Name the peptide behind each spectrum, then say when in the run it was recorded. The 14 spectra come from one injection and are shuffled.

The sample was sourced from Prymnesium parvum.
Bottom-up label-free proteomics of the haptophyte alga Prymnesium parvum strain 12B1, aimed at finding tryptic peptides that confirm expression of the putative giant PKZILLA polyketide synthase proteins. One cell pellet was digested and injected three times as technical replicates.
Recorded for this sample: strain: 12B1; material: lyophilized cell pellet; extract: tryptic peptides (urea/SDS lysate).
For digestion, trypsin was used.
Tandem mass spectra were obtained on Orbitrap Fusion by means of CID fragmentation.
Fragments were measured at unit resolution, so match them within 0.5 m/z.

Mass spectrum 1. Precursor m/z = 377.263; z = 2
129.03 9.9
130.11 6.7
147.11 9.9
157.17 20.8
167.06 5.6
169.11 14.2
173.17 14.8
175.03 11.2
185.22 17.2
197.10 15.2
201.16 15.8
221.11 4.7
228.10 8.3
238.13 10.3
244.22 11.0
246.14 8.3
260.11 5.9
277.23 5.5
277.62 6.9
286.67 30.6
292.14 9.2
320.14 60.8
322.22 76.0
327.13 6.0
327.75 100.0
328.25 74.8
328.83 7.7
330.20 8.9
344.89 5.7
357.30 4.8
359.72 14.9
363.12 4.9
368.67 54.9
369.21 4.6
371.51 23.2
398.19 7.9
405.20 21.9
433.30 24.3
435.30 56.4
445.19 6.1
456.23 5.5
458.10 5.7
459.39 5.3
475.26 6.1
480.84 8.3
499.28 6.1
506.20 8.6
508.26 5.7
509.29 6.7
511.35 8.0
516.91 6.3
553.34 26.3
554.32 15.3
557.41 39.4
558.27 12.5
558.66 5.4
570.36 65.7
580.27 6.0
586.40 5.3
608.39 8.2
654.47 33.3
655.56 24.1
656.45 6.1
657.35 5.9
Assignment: VPVVIVK - almost certain
Annotated peaks: 129.03 (y1-H2O), 147.11 (y1), 169.11 (a2), 197.10 (b2), 228.10 (y2-H2O), 246.14 (y2), 327.75 (y6++), 368.67 (prec-H2O++), 508.26 (b5), 557.41 (y5), 558.27 (y5 isotope), 654.47 (y6)
tR = 45.9 min

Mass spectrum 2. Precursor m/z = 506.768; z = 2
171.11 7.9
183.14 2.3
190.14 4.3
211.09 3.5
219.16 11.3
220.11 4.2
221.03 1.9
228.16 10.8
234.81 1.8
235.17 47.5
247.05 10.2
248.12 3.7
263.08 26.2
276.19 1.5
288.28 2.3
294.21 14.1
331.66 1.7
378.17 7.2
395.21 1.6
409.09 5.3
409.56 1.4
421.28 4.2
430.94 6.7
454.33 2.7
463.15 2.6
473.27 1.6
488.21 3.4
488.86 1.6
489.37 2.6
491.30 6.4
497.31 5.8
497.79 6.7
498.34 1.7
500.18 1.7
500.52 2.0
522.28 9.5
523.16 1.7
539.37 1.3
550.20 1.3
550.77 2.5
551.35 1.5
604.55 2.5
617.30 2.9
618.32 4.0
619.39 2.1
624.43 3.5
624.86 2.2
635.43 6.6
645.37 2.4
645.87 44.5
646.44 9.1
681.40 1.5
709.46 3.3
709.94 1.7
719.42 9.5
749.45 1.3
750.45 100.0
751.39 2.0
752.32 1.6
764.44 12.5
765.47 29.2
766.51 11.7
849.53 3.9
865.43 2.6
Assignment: YVDLIDFK - almost certain
Annotated peaks: 235.17 (a2), 263.08 (b2), 294.21 (y2), 378.17 (b3), 409.09 (y3), 491.30 (b4), 497.79 (prec-H2O++), 522.28 (y4), 523.16 (y4 isotope), 617.30 (y5-H2O), 618.32 (y5-NH3), 619.39 (y5-NH3 isotope), 635.43 (y5), 719.42 (b6), 750.45 (y6), 751.39 (y6 isotope), 849.53 (y7)
tR = 90.4 min

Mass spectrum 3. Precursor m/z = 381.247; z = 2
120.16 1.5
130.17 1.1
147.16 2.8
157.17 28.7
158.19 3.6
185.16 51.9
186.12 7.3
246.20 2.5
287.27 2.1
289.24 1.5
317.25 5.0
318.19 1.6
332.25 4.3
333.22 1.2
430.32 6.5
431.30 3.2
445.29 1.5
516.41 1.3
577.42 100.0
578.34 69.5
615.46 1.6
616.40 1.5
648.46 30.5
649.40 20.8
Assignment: IAFLAVK - almost certain
Annotated peaks: 120.16 (imm F), 147.16 (y1), 157.17 (a2), 185.16 (b2), 246.20 (y2), 317.25 (y3), 332.25 (b3), 430.32 (y4), 445.29 (b4), 516.41 (b5), 577.42 (y5), 615.46 (b6), 648.46 (y6)
tR = 71.0 min

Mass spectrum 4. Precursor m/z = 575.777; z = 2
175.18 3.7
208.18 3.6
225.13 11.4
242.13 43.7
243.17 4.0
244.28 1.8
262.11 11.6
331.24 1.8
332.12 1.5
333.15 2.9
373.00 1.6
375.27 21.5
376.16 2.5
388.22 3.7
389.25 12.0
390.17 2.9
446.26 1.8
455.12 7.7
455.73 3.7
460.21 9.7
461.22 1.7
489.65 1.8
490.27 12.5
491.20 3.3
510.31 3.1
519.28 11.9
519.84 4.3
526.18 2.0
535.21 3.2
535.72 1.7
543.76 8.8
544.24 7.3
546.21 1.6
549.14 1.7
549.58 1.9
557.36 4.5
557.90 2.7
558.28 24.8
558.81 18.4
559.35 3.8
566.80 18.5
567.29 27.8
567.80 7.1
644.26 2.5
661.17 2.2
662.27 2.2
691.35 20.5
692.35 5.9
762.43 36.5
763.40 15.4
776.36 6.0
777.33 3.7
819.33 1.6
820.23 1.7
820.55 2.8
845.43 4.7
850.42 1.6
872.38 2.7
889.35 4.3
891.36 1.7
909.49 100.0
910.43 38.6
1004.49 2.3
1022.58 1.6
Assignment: LQM[Oxidation]ANSDLSR - almost certain
Annotated peaks: 175.18 (y1), 225.13 (b2-NH3), 242.13 (b2), 262.11 (y2), 375.27 (y3), 376.16 (y3 isotope), 389.25 (b3), 390.17 (b3 isotope), 460.21 (b4), 461.22 (b4 isotope), 490.27 (y4), 491.20 (y4 isotope), 519.28 (y9++), 557.36 (b5-NH3), 566.80 (prec-H2O++), 644.26 (b6-NH3), 661.17 (b6), 691.35 (y6), 692.35 (y6 isotope), 762.43 (y7), 763.40 (y7 isotope), 776.36 (b7), 777.33 (b7 isotope), 872.38 (b8-NH3), 889.35 (b8), 909.49 (y8), 910.43 (y8 isotope)
tR = 23.8 min

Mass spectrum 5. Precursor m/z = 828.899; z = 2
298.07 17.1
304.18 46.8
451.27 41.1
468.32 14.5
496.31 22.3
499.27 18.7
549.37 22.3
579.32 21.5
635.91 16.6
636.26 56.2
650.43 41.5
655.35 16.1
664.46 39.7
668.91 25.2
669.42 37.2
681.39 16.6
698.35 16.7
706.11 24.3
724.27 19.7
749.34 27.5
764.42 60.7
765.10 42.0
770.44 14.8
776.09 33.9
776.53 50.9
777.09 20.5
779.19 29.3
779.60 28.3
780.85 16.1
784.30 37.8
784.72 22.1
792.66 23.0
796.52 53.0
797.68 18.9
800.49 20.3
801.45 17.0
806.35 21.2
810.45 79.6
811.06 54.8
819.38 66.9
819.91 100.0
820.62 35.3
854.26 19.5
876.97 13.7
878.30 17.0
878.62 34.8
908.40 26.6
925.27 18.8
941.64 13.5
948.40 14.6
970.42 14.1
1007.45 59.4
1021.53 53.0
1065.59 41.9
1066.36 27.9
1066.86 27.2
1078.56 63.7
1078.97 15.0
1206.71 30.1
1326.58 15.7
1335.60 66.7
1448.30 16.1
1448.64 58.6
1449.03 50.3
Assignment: HALEQAEELSC[Carbamidomethyl]TLR - almost certain
Annotated peaks: 304.18 (b3-H2O), 451.27 (b4), 549.37 (y4), 579.32 (b5), 636.26 (y5), 650.43 (b6), 749.34 (y6), 779.19 (b7), 819.91 (prec-H2O++), 878.62 (y7), 908.40 (b8), 1007.45 (y8), 1021.53 (b9), 1078.56 (y9), 1206.71 (y10), 1335.60 (y11), 1448.64 (y12)
tR = 67.5 min

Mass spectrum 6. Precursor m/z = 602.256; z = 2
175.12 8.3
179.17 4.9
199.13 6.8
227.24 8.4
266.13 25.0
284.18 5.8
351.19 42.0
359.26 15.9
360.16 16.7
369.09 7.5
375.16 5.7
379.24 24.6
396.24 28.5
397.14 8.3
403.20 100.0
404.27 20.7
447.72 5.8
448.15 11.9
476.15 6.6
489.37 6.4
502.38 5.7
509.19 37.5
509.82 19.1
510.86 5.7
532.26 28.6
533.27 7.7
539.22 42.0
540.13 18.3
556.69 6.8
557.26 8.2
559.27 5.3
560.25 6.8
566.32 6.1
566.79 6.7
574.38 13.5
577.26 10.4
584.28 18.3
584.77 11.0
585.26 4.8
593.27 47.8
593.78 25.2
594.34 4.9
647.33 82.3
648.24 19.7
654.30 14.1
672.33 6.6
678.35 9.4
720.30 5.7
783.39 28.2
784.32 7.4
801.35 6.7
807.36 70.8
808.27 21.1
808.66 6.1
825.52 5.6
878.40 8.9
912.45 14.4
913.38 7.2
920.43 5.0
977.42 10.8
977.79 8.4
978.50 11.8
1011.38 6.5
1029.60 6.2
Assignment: EGPLC[Carbamidomethyl]DEPMR - almost certain
Annotated peaks: 175.12 (y1), 266.13 (b3-H2O), 284.18 (b3), 369.09 (a4), 379.24 (b4-H2O), 403.20 (y3), 404.27 (y3 isotope), 509.19 (y8++), 532.26 (y4), 533.27 (y4 isotope), 539.22 (b5-H2O), 540.13 (b5-H2O isotope), 557.26 (b5), 593.27 (prec-H2O++), 647.33 (y5), 648.24 (y5 isotope), 654.30 (b6-H2O), 672.33 (b6), 783.39 (b7-H2O), 784.32 (b7-H2O isotope), 801.35 (b7), 807.36 (y6), 808.27 (y6 isotope), 920.43 (y7), 1011.38 (b9-H2O), 1029.60 (b9)
tR = 49.0 min

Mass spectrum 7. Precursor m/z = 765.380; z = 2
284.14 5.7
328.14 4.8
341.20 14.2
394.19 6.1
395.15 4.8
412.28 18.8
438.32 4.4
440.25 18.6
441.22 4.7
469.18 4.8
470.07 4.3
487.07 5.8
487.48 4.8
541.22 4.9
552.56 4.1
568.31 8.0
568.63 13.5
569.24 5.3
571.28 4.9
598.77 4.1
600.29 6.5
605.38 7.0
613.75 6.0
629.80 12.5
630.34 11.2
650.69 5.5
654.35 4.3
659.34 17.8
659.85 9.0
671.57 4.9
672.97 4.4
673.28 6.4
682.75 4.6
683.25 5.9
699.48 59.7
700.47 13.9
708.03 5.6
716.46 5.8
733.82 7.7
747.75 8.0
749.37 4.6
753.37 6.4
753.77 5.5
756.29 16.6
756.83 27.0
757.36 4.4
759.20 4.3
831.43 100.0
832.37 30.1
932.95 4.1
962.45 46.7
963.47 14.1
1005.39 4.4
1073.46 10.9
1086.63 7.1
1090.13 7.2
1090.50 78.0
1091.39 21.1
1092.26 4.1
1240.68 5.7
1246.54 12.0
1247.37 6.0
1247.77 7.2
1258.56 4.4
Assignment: VLAGVQMPESEVDR - almost certain
Annotated peaks: 284.14 (b3), 341.20 (b4), 412.28 (a5), 440.25 (b5), 441.22 (b5 isotope), 568.31 (b6), 605.38 (y5), 659.34 (y12++), 699.48 (b7), 700.47 (b7 isotope), 756.29 (prec-H2O++), 831.43 (y7), 832.37 (y7 isotope), 962.45 (y8), 963.47 (y8 isotope), 1073.46 (y9-NH3), 1090.50 (y9), 1091.39 (y9 isotope), 1240.68 (b12), 1246.54 (y11), 1247.37 (y11 isotope)
tR = 70.6 min

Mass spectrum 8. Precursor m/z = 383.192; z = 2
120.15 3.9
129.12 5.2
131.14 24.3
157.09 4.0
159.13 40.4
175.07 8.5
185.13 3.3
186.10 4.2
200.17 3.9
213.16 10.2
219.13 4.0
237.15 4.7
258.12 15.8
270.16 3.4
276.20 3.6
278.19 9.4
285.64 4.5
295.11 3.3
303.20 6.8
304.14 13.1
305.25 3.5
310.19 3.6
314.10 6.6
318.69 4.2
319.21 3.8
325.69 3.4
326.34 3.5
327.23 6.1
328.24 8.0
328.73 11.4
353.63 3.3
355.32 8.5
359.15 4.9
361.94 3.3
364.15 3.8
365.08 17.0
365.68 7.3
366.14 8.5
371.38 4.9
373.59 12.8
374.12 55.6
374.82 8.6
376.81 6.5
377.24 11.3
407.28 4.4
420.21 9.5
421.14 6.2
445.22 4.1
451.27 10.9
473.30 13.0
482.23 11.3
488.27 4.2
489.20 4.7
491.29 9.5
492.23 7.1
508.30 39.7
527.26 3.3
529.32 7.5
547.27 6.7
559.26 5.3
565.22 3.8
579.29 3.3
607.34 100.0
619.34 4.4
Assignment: SAVTEMK - highly likely
Annotated peaks: 129.12 (y1-H2O), 131.14 (a2), 159.13 (b2), 258.12 (b3), 278.19 (y2), 304.14 (y5++), 359.15 (b4), 374.12 (prec-H2O++), 407.28 (y3), 488.27 (b5), 491.29 (y4-NH3), 508.30 (y4), 607.34 (y5), 619.34 (b6)
tR = 15.0 min

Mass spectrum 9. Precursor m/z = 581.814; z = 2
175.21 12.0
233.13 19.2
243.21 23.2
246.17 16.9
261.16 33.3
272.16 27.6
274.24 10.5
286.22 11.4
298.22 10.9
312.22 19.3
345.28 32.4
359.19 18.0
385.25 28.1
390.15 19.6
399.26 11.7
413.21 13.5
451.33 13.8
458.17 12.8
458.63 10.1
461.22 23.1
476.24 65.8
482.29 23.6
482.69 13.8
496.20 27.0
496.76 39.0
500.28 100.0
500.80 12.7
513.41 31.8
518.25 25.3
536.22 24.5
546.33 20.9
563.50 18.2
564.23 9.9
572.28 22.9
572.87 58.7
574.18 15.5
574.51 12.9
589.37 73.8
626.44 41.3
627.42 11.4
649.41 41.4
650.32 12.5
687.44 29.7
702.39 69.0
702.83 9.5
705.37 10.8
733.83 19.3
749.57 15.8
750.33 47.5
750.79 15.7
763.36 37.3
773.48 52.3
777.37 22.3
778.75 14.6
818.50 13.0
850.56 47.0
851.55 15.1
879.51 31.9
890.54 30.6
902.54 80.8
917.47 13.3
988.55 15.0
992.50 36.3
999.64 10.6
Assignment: YPEALLMAVR - almost certain
Annotated peaks: 175.21 (y1), 233.13 (a2), 243.21 (b2-H2O), 261.16 (b2), 274.24 (y2), 345.28 (y3), 390.15 (b3), 461.22 (b4), 476.24 (y4), 500.28 (y9++), 546.33 (a5), 572.87 (prec-H2O++), 574.18 (b5), 589.37 (y5), 687.44 (b6), 702.39 (y6), 773.48 (y7), 818.50 (b7), 902.54 (y8), 988.55 (b9), 999.64 (y9)
tR = 89.5 min

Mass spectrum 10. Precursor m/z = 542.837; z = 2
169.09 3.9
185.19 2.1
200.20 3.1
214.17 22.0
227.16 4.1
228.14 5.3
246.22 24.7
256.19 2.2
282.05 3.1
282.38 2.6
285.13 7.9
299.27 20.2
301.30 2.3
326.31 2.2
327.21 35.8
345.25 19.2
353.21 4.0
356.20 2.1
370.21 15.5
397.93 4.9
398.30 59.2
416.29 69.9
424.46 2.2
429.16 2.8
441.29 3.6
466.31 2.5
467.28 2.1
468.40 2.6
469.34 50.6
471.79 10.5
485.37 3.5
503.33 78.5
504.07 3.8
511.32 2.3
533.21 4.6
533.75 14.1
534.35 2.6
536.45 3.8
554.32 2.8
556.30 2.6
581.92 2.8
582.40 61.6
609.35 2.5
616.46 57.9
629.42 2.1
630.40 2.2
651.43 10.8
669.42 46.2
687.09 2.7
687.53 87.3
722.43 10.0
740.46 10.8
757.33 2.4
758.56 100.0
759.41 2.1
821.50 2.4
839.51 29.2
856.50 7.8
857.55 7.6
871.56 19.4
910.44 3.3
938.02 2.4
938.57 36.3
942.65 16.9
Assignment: AAALAALSAVVK - almost certain
Annotated peaks: 214.17 (b3), 228.14 (y2-H2O), 246.22 (y2), 299.27 (a4), 327.21 (b4), 345.25 (y3), 370.21 (a5), 398.30 (b5), 416.29 (y4), 441.29 (a6), 469.34 (b6), 471.79 (y10++), 485.37 (y5-H2O), 503.33 (y5), 533.75 (prec-H2O++), 582.40 (b7), 616.46 (y6), 651.43 (b8-H2O), 669.42 (b8), 687.53 (y7), 722.43 (b9-H2O), 740.46 (b9), 758.56 (y8), 759.41 (y8 isotope), 821.50 (b10-H2O), 839.51 (b10), 871.56 (y9), 938.57 (b11), 942.65 (y10)
tR = 86.1 min

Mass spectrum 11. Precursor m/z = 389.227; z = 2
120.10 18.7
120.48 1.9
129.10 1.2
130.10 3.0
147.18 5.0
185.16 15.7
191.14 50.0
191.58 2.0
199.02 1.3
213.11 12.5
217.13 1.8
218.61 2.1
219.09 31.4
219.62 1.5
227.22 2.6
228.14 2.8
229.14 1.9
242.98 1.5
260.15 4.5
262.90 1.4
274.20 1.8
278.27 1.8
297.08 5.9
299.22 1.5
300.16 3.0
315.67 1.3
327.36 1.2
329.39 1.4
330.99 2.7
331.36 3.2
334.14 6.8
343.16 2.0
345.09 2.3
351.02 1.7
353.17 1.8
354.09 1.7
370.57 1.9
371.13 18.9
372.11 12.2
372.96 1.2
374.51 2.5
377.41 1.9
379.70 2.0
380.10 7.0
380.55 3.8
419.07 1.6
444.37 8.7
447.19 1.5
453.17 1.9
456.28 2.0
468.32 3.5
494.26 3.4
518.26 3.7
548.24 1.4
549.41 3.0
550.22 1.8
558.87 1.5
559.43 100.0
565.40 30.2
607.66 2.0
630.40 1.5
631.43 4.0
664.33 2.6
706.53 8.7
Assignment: AFDLALK - almost certain
Annotated peaks: 120.10 (imm F), 130.10 (y1-NH3), 147.18 (y1), 191.14 (a2), 219.09 (b2), 260.15 (y2), 331.36 (y3), 334.14 (b3), 444.37 (y4), 518.26 (b5), 559.43 (y5), 631.43 (b6), 706.53 (y6)
tR = 71.8 min

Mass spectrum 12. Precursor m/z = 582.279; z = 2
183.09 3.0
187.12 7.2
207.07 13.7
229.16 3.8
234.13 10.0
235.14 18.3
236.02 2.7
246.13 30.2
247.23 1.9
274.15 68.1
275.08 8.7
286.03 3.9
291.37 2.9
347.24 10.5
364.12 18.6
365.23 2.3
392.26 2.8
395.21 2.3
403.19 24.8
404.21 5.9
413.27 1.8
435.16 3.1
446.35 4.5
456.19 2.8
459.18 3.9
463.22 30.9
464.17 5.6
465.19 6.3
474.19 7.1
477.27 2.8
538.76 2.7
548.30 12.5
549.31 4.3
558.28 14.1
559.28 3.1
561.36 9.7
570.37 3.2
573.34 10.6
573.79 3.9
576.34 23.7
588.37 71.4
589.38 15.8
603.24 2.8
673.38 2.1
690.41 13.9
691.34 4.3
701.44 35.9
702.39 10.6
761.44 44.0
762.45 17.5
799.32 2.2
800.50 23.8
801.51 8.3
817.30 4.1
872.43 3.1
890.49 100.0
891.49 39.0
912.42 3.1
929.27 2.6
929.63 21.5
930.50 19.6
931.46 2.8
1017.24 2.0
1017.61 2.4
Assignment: SWEAEDVLSK - almost certain
Annotated peaks: 234.13 (y2), 246.13 (a2), 274.15 (b2), 347.24 (y3), 403.19 (b3), 404.21 (b3 isotope), 446.35 (y4), 456.19 (b4-H2O), 474.19 (b4), 538.76 (y9++), 561.36 (y5), 573.34 (prec-H2O++), 603.24 (b5), 673.38 (y6-NH3), 690.41 (y6), 691.34 (y6 isotope), 761.44 (y7), 762.45 (y7 isotope), 799.32 (b7-H2O), 817.30 (b7), 872.43 (y8-H2O), 890.49 (y8), 891.49 (y8 isotope), 912.42 (b8-H2O), 930.50 (b8), 931.46 (b8 isotope), 1017.61 (b9)
tR = 73.9 min

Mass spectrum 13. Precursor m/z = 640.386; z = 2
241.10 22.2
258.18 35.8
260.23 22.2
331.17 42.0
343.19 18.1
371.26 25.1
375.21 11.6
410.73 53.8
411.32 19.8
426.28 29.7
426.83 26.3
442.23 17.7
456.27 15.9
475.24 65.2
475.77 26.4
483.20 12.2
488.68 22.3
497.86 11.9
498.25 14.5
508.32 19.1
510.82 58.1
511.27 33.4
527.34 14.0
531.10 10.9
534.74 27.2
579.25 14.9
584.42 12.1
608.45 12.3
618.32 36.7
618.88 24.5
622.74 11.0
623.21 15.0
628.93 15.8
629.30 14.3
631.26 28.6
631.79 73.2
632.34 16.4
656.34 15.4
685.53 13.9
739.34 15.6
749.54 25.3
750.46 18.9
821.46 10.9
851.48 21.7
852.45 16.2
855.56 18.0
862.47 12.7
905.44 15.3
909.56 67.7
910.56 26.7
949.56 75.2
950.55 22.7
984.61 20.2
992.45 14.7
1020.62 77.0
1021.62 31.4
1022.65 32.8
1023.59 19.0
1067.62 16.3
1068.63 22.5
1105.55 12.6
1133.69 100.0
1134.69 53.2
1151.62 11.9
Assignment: TRIPPALAEALK - almost certain
Annotated peaks: 241.10 (b2-NH3), 258.18 (b2), 260.23 (y2), 331.17 (y3), 343.19 (a3), 371.26 (b3), 410.73 (b8++), 475.24 (b9++), 510.82 (b10++), 608.45 (a6), 631.79 (prec-H2O++), 749.54 (b7), 909.56 (y9), 910.56 (y9 isotope), 949.56 (b9), 950.55 (b9 isotope), 1020.62 (b10), 1021.62 (b10 isotope), 1022.65 (y10), 1023.59 (y10 isotope), 1133.69 (b11), 1134.69 (b11 isotope)
tR = 73.8 min

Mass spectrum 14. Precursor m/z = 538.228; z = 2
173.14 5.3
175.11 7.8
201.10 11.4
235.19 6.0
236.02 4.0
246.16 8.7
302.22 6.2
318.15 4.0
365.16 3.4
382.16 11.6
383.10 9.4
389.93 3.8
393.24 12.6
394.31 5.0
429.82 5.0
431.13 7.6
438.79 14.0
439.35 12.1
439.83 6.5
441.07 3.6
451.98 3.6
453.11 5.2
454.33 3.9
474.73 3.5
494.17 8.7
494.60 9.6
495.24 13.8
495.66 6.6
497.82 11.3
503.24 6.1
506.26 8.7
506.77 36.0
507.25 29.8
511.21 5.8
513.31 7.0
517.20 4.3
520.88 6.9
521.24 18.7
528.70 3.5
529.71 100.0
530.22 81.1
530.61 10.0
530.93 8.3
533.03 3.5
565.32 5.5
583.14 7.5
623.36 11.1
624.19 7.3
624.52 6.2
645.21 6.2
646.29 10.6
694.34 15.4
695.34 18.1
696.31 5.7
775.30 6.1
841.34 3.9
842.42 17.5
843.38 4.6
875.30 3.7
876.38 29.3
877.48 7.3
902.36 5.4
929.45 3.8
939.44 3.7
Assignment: M[Oxidation]SM[Oxidation]AETFAR - almost certain
Annotated peaks: 175.11 (y1), 235.19 (b2), 246.16 (y2), 382.16 (b3), 393.24 (y3), 453.11 (b4), 494.17 (y4), 529.71 (prec-H2O++), 623.36 (y5), 694.34 (y6), 841.34 (y7)
tR = 25.8 min